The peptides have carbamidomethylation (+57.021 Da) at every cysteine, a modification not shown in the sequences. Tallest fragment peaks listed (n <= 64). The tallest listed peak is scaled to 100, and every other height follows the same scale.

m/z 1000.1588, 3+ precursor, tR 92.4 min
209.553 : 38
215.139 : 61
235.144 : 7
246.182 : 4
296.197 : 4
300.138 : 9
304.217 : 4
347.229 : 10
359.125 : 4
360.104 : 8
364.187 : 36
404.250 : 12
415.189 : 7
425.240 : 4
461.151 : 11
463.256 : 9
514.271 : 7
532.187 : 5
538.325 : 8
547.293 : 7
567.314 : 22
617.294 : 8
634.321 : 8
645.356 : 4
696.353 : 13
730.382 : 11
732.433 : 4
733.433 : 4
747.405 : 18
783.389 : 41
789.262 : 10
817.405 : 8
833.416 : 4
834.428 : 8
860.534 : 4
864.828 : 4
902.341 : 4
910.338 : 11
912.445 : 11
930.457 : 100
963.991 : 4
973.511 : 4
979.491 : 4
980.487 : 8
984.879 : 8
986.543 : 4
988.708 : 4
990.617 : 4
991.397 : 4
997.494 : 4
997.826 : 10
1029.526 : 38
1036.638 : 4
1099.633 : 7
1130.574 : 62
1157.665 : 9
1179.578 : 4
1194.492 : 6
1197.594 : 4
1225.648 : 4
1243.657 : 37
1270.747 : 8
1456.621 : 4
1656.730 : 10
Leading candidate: SIYVGNLSYQATEDDVLTVFSEYGTVK
How sure: almost certain
Elemental formula: C135H204N30O47 | Calculated monoisotopic mass: 2997.4495 Da | Error: +1.7 ppm | Explained intensity: 69% | Bond coverage: 16 of 26 | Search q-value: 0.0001 | Protein match: RNA-binding protein (ssr1480, P73557) | Location: 2-28 | Species: Synechocystis sp. | Measured neutral mass: 2997.455 Da | Residues whose order the peaks leave open: S1-Y3, G5-N6, S8-Y9, Q10-D15, V26-K27
Peaks accounted for: int LT at 215.14 | y2 at 246.18 | y3 at 347.23 | int EDD at 360.10 | b3 at 364.19 | y4 at 404.25 | int TEDD at 461.15 | b4 at 463.26 | y5 at 567.31 | b6-NH3 at 617.29 | b6 at 634.32 | y6 at 696.35 | b7-NH3 at 730.38 | b7 at 747.41 | y7 at 783.39 | b8-NH3 at 817.41 | y8-H2O at 912.45 | y8 at 930.46 | b9-H2O at 979.49 | b9 at 997.49 | y9 at 1029.53 | y10 at 1130.57 | b11-NH3 at 1179.58 | y11-H2O at 1225.65 | y11 at 1243.66 | b15 at 1656.73

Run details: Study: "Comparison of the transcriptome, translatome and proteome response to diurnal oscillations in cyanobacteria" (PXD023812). The specimen is from Synechocystis sp. PCC 6803 substr. GT-I. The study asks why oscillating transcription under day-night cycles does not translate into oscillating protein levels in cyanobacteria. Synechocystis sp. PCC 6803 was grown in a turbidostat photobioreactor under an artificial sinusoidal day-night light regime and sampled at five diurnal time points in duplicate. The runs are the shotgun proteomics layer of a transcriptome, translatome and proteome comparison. Experimental condition: strain: PCC 6803 substrain GT-I; material: cells; medium: BG-11; setting: turbidostat photobioreactor, artificial day-night light regime, 7% CO2. For digestion, trypsin was used. The instrument was Q Exactive HF, and the fragmentation method was HCD.